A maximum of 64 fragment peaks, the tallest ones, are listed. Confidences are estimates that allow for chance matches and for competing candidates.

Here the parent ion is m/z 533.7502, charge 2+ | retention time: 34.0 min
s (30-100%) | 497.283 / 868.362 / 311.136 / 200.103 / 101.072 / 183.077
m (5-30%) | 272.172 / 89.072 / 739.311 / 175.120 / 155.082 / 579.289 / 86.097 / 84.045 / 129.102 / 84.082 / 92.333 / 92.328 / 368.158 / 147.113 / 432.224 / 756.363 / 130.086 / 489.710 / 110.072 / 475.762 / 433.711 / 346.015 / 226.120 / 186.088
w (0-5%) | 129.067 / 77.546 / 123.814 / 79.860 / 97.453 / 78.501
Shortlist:
  (pyro)-QAQGSDPQPR (confidence 0.99)
Formula: C43H67N15O17 | Calculated mass: 1065.4839 Da | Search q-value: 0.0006 | Protein match: Sphingomyelin phosphodiesterase 4 (Smpd4, Q6ZPR5) | Location: 414-423 | Taxon: Mus musculus | Precursor neutral mass: 1065.486 Da | Residues the ladder does not order: Q1-A2, S5-D6, P7-Q8
Annotated peaks:
a1: 84.05
imm. Q: 101.07
a2: 155.08
y1: 175.12
b2: 183.08
int QG: 186.09
int AQ: 200.10
int PQ: 226.12
y2: 272.17
b3: 311.14
b4: 368.16
y8-H2O++: 433.71
y4: 497.28
y7: 756.36

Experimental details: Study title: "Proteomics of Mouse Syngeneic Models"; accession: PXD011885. The sample is from Mus musculus. Conditions of this sample: strain: F9; tumor type: teratocarcinoma; extract: membrane-enriched fraction. Digestion protease: trypsin. Peptides were fragmented with HCD and the spectra were recorded on Q Exactive.